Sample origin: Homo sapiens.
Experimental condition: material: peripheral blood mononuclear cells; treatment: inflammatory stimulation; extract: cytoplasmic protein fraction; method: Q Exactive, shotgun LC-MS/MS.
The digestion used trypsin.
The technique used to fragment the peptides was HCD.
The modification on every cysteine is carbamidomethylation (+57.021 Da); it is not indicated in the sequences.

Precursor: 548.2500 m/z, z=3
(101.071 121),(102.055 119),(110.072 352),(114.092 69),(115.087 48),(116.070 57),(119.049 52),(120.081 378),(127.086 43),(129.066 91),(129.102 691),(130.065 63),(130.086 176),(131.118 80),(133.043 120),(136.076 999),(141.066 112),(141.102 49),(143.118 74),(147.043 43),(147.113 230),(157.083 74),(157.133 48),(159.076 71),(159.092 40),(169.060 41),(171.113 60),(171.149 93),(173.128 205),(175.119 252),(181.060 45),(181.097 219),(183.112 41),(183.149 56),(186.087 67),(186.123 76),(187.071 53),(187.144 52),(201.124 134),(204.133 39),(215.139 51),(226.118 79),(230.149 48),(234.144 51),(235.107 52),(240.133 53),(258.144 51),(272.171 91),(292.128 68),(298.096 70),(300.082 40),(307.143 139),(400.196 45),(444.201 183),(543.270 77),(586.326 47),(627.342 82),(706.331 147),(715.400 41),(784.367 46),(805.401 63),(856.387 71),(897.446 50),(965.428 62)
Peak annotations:
ion	m/z
immonium Q	101.071
immonium H	110.072
y1-H2O	129.102
y1-NH3	130.086
immonium C(cam)	133.043
immonium Y	136.076
y1	147.113
int. SLG-H2O	240.133
int. SLG	258.144
b2	292.128
y2	307.143
int. YVH	400.196
y3	444.201
y4	543.270
y5	706.331
y6	805.401
y7	965.428
Top hit: YQSLGQ[+0.9840]CVYVHCK, probability 85% or YQ[+0.9840]SLGQCVYVHCK, probability 10%
The doubt is over which residue is modified.
Modifications: deamidation on Q6
Precursor error: +0.1 ppm
Matched intensity: 49%
Protein: Phosphatidylglycerophosphatase and protein-tyrosine phosphatase 1 (PTPMT1, Q8WUK0)
Protein positions: 121-133
Precursor neutral mass: 1641.728 Da
Stretches of unproven order: Y1-Q2, S3-Q6